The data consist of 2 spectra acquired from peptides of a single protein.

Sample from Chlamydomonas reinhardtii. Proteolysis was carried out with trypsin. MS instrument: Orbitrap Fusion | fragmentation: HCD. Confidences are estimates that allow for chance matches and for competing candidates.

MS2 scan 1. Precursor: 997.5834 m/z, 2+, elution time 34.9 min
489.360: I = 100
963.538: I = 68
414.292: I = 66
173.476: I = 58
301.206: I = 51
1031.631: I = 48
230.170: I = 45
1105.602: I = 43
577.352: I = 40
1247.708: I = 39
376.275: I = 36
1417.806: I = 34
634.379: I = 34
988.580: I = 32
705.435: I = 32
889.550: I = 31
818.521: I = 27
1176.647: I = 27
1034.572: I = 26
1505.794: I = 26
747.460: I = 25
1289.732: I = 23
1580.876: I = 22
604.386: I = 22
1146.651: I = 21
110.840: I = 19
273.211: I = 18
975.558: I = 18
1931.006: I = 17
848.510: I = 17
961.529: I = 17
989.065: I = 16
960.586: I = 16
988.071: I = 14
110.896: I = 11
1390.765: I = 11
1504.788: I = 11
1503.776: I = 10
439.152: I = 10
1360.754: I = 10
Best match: (tmt)-ALYGLTDAAALTDLK(tmt), confident
Fragment annotation: 230.170: intact tag | 273.211: a1+ | 301.206: b1+ | 376.275: y1+ | 414.292: b2+ | 489.360: y2+ | 577.352: b3+ | 604.386: y3+ | 634.379: b4+ | 705.435: y4+ | 747.460: b5+ | 818.521: y5+ | 848.510: b6+ | 889.550: y6+ | 960.586: y7+ | 963.538: b7+ | 988.580: parent-H2O++ | 989.065: parent-NH3++ | 1031.631: y8+ | 1034.572: b8+ | 1105.602: b9+ | 1146.651: y9+ | 1176.647: b10+ | 1247.708: y10+ | 1289.732: b11+ | 1390.765: b12+ | 1417.806: y12+ | 1505.794: b13+ | 1580.876: y13+

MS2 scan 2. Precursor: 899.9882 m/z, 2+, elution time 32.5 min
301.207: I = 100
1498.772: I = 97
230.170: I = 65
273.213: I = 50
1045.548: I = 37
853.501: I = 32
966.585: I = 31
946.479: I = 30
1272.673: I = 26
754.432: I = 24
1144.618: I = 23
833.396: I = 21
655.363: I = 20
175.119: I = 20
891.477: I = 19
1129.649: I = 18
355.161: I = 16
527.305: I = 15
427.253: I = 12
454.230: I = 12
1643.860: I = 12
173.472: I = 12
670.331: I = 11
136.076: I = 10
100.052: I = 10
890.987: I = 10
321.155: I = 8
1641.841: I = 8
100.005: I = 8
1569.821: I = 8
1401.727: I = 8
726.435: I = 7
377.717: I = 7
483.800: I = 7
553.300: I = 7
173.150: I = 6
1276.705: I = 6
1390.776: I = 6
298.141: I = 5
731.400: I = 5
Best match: (tmt)-APEQVVLYFNAYR, confident
Fragment annotation: 136.076: imm(Y) | 175.119: y1+ | 230.170: intact tag | 273.213: a1+ | 301.207: b1+ | 321.155: y2-NH3+ | 355.161: int PEQ | 454.230: int PEQV | 527.305: b3+ | 553.300: int PEQVV | 655.363: b4+ | 670.331: y5+ | 726.435: a5+ | 754.432: b5+ | 833.396: y6+ | 853.501: b6+ | 890.987: parent-H2O++ | 891.477: parent-NH3++ | 946.479: y7+ | 966.585: b7+ | 1045.548: y8+ | 1129.649: b8+ | 1144.618: y9+ | 1272.673: y10+ | 1276.705: b9+ | 1401.727: y11+ | 1498.772: y12+

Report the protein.
Flagellar associated protein (CHLRE_02g081050v5, A0A2K3E0J7).

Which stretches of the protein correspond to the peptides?
APEQVVLYFNAYR (269-281), ALYGLTDAAALTDLK (358-372).

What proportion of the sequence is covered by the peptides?
5% (28 of 529 residues).